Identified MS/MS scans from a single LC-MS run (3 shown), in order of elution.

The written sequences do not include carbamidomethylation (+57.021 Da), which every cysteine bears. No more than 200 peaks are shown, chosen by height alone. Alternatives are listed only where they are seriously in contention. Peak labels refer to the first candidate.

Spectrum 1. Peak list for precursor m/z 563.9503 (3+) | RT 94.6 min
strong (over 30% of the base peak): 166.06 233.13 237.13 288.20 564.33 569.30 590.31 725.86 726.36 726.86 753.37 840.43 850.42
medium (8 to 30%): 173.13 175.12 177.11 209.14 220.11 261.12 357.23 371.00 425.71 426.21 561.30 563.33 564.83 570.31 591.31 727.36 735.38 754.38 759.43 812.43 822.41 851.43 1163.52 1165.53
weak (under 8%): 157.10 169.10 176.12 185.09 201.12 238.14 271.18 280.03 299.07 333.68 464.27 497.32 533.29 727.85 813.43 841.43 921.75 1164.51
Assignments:
175.12: y1 +R
288.20: y2 +I
533.29: y4 +MN
590.31: y5 +G
753.37: y6 +Y
850.42: y7 +P
425.71: y7++
201.12: b2 +SL
357.23: b3 +R
569.30: b5 +PD
333.68: b6++ +P
840.43: b8 +SS
271.18: y2-NH3
735.38: b7-H2O
822.41: b8-H2O
173.13: a2
812.43: a8
157.10: int(PS-CO)
185.09: int(PS)
233.13: int(PY-CO)
261.12: int(PY)
426.21: y7++ 13C
570.31: b5 13C
591.31: y5 13C
754.38: y6 13C
813.43: a8 13C
841.43: b8 13C
851.43: y7 13C
Match: SLRPDPSSPYGMNIR
Confidence: 99%
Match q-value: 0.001 | Protein's organism: Pseudomonas aeruginosa | Precursor neutral mass: 1688.829 Da

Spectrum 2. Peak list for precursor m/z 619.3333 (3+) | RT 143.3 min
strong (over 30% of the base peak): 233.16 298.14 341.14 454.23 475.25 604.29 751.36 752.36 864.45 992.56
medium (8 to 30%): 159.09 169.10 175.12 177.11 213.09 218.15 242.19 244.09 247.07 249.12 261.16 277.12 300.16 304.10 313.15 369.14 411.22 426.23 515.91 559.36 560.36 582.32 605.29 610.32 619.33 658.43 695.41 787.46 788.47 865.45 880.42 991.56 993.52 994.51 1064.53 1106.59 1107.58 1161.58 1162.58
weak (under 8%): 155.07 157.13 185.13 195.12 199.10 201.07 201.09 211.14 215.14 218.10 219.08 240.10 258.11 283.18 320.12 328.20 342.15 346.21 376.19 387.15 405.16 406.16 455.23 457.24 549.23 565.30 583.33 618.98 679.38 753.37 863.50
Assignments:
218.15: y2 +AK
346.21: y3 +Q
475.25: y4 +E
604.29: y5 +E
751.36: y6 +F
376.19: y6++
864.45: y7 +L
1064.53: y9 +AE
1161.58: y10 +P
242.19: b2 +IK
582.32: b5 +PDQ
695.41: b6 +L
863.50: b8 +PA
328.20: y3-H2O
457.24: y4-H2O
565.30: b5-NH3
619.33: precursor+++
298.14: int(PAE)
341.14: int(PDQ)
369.14: int(EEQ-H2O)
387.15: int(EEQ)
406.16: int(FEE)
411.22: int(LPAE)
454.23: int(PDQL)
342.15: int(PDQ) 13C
455.23: int(PDQL) 13C
583.33: b5 13C
605.29: y5 13C
752.36: y6 13C
753.37: y6 13C2
865.45: y7 13C
1162.58: y10 13C
Match: IKPDQLPAELFEEQAK
Confidence: 99%
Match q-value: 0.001 | Protein's organism: Pseudomonas aeruginosa | Precursor neutral mass: 1854.978 Da

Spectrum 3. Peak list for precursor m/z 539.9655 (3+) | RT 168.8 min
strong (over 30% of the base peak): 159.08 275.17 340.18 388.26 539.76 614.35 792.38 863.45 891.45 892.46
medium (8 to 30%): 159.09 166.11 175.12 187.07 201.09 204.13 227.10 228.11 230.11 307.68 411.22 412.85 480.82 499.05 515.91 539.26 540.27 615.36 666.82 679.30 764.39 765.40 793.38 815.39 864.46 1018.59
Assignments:
204.13: y2 +GK
275.17: y3 +A
388.26: y4 +L
614.35: y6 +PE
307.68: y6++
159.08: b2 +TG
230.11: b3 +A
679.30: b8
792.38: b9 +L
891.45: b10 +V
764.39: a9
863.45: a10
227.10: int(PE)
340.18: int(LPE)
411.22: int(PELA)
615.36: y6 13C
793.38: b9 13C
864.46: a10 13C
Match: TGAAEAVGLVLPELAGK, carrying a sodium ion in place of a proton (+21.982 Da) at an undetermined site
Confidence: 90%
Protein's organism: Pseudomonas aeruginosa | Precursor neutral mass: 1616.875 Da

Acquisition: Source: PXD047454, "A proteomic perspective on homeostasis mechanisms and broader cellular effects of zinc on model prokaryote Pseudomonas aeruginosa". Sample from Pseudomonas aeruginosa PAO1. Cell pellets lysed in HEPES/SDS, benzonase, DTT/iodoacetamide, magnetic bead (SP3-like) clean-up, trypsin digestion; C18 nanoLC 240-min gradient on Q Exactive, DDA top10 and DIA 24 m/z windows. Protein cleavage by trypsin. Instrument = Q Exactive.